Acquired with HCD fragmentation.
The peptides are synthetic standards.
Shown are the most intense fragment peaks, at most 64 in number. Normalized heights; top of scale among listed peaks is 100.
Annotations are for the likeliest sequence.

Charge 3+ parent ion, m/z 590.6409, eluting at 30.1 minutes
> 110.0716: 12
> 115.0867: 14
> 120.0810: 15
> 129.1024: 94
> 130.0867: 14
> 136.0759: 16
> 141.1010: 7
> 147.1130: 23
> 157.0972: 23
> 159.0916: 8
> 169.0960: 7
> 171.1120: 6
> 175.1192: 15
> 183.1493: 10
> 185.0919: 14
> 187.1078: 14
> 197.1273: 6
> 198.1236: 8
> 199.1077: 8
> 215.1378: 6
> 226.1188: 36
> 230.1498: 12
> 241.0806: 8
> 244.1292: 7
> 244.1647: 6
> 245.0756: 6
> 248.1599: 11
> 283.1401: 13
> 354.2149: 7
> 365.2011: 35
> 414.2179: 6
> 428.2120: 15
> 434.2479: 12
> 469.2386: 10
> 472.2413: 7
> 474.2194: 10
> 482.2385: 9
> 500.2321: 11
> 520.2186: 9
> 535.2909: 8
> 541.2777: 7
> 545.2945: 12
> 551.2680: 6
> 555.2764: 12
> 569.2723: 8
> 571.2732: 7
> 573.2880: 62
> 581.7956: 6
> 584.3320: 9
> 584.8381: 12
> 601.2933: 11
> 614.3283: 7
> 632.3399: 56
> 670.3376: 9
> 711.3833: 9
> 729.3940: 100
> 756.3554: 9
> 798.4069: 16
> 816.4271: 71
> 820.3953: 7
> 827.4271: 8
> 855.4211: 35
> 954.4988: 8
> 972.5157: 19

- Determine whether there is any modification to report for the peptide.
  Modifications to report: none.

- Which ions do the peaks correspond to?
  147.1130 [y(1)], 248.1599 [y(2)], 535.2909 [y(4)], 632.3399 [y(5)], 729.3940 [y(6)], 365.2011 [y(6)++], 816.4271 [y(7)], 972.5157 [y(9)], 230.1498 [b(2)], 474.2194 [b(4)], 573.2880 [b(5)], 670.3376 [b(6)], 798.4069 [b(7)], 855.4211 [b(8)], 428.2120 [b(8)++], 954.4988 [b(9)], 129.1024 [y(1)-H2O], 130.0867 [y(1)-NH3], 614.3283 [y(5)-H2O], 711.3833 [y(6)-H2O], 555.2764 [b(5)-H2O], 469.2386 [b(9)-NH3++], 545.2945 [a(5)], 827.4271 [a(8)], 157.0972 [int(GV)], 169.0960 [int(VS-H2O)], 171.1120 [int(PT-CO)], 185.0919 [int(SP)], 187.1078 [int(VS)], 197.1273 [int(VP)], 198.1236 [int(PQ-CO)], 199.1077 [int(PT)], 226.1188 [int(PQ)], 244.1292 [int(GVS)], 245.0756 [int(ED)], 283.1401 [int(PQG)], 472.2413 [int(KEDV)], 482.2385 [int(PPTW)], 159.0916 [imm(W)]

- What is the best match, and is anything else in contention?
  TKEDVPQGVSPPTWTK, probability 0.99

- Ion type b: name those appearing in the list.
  b2, b4, b5, b6, b7, b8 and b9.